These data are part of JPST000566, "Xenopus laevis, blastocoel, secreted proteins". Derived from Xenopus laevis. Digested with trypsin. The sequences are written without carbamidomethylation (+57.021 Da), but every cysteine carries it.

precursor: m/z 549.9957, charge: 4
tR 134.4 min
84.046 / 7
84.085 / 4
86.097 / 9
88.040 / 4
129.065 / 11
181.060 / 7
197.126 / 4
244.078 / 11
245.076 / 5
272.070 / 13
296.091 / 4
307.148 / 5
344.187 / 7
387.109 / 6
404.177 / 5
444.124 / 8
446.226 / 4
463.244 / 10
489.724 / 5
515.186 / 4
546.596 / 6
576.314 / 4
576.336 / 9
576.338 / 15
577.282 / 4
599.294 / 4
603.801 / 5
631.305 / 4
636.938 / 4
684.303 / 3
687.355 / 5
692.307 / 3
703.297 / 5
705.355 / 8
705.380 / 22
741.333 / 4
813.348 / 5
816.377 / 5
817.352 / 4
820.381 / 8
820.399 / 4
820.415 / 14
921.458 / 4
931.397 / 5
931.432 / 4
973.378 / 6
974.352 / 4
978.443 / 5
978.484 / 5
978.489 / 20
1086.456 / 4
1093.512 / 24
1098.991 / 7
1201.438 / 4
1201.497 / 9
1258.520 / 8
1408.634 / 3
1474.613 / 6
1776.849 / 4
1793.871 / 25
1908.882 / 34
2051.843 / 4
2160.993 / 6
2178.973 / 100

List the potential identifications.
QCDGVRDCLDGTDEIRCK
Confidence: secure, 99%

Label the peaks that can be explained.
immonium E-H2O (84.046), immonium L/I (86.097), immonium D (88.040), int. DE (245.076), b2-NH3 (272.070), y2 (307.148), y5-H2O++ (344.187), b3-NH3 (387.109), b4-NH3 (444.124), y3-NH3 (446.226), y3 (463.244), y13+++ (546.596), y4 (576.336), y10++ (603.801), b17+++ (684.303), y5 (705.380), y12++ (741.333), b7-H2O (813.348), y6 (820.399), y7 (921.458), b8-H2O (973.378), b8-NH3 (974.352), y8 (978.484), b9-H2O (1086.456), y9 (1093.512), prec++ (1098.991), b10-H2O (1201.497), b11-H2O (1258.520), b13-H2O (1474.613), y15-NH3 (1776.849), y15 (1793.871), y16 (1908.882)

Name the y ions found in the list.
y2, y3, y4, y5, y6, y7, y8, y9, y10, y12, y13, y15 and y16.

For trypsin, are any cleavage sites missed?
missed=2; after R6 and R16.